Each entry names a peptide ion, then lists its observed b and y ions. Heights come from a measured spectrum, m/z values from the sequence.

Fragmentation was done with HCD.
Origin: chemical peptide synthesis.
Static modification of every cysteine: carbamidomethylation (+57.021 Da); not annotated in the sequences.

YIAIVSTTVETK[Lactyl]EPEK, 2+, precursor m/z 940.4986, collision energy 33
<pre>
147.113/245 <y_1>
277.155/810 <b_2>
348.192/1000 <b_3>
373.208/321 <y_3>
461.276/135 <b_4>
502.251/132 <y_4>
803.415/178 <y_6>
932.457/235 <y_7>
948.540/165 <b_9>
1031.526/184 <y_8>
1132.573/256 <y_9>
1233.621/197 <y_10>
1320.653/594 <y_11>
1419.721/523 <y_12>
1532.805/91 <y_13>
1603.843/105 <y_14>
</pre>

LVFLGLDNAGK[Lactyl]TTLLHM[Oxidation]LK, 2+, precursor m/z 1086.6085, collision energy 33
<pre>
147.113/150 <y_1>
213.160/1000 <b_2>
360.228/873 <b_3>
407.232/342 <y_3>
530.334/234 <b_5>
544.291/562 <y_4>
643.418/120 <b_6>
657.375/243 <y_5>
770.459/150 <y_6>
871.507/196 <y_7>
906.998/174 <y_16²⁺>
972.555/312 <y_8>
980.532/198 <y_17²⁺>
1229.692/524 <y_10>
1300.729/222 <y_11>
1301.710/114 <b_12>
1414.772/325 <y_12>
1529.799/357 <y_13>
1699.905/384 <y_15>
</pre>

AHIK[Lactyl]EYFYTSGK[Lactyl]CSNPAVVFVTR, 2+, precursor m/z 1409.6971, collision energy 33
<pre>
175.119/121 <y_1>
209.103/1000 <b_2>
276.167/122 <y_2>
322.187/726 <b_3>
375.235/75 <y_3>
522.303/597 <y_4>
621.372/196 <y_5>
651.346/394 <b_5>
720.440/87 <y_6>
814.409/306 <b_6>
888.530/302 <y_8>
961.478/190 <b_7>
1002.573/66 <y_9>
1089.605/71 <y_10>
1124.541/82 <b_8>
1506.773/63 <y_13>
</pre>

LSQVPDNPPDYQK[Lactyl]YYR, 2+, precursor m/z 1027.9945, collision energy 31
<pre>
175.119/170 <y_1>
201.123/46 <b_2>
329.182/1000 <b_3>
338.182/97 <y_2>
428.250/319 <b_4>
501.246/85 <y_3>
525.303/22 <b_5>
602.785/32 <y_8²⁺>
640.330/45 <b_6>
651.312/346 <y_9²⁺>
701.362/96 <y_4>
708.333/64 <y_10²⁺>
754.373/51 <b_7>
814.373/170 <y_12²⁺>
829.420/63 <y_5>
851.426/27 <b_8>
948.479/11 <b_9>
971.453/10 <y_15²⁺>
992.484/236 <y_6>
1063.505/10 <b_10>
1107.510/33 <y_7>
1204.563/108 <y_8>
1301.616/554 <y_9>
1415.659/127 <y_10>
1530.686/12 <y_11>
1627.739/398 <y_12>
</pre>

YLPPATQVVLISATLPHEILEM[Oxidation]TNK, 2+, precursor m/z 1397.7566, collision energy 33
<pre>
277.155/536 <b_2>
509.239/395 <y_4>
638.281/366 <y_5>
771.404/278 <b_7>
864.450/317 <y_7>
1082.625/658 <b_10>
1259.683/1000 <y_23²⁺>
1599.805/545 <y_14>
1712.889/398 <y_15>
1825.973/315 <y_16>
</pre>

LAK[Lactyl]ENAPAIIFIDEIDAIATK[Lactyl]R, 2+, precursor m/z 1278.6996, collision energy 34
<pre>
175.119/475 <y_1>
185.128/109 <b_2>
375.235/177 <y_2>
385.245/593 <b_3>
476.283/143 <y_3>
514.287/202 <b_4>
547.320/393 <y_4>
628.330/75 <b_5>
660.404/135 <y_5>
699.367/358 <b_6>
731.441/956 <y_6>
846.468/286 <y_7>
867.457/53 <b_8>
959.552/168 <y_8>
1088.595/432 <y_9>
1203.622/427 <y_10>
1316.706/329 <y_11>
1463.774/767 <y_12>
1576.858/662 <y_13>
1689.942/143 <y_14>
1760.979/76 <y_15>
1858.032/1000 <y_16>
1929.069/94 <y_17>
</pre>